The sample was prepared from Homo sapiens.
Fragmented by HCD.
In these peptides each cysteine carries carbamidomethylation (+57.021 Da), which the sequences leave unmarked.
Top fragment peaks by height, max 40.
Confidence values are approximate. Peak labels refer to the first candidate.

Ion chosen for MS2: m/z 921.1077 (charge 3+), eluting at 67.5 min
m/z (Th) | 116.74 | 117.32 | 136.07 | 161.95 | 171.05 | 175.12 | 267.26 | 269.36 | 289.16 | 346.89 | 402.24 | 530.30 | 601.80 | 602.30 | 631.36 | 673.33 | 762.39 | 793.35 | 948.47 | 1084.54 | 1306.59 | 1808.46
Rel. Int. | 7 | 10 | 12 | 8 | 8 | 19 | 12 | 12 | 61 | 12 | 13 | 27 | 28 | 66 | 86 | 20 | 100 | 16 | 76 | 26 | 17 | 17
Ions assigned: 175.12 (y1 +R); 289.16 (y2 +N); 402.24 (y3 +I); 530.30 (y4 +Q); 631.36 (y5 +T); 762.39 (y6 +M); 948.47 (y7 +W); 673.33 (b6); 1084.54 (b11)
Peptide: SPQFNVSGPGLLEEDNQWMTQINR as its M+1 isotope 0.85; else anything else 0.15
Mods: none | Bond coverage: 9 of 23 | Species: Homo sapiens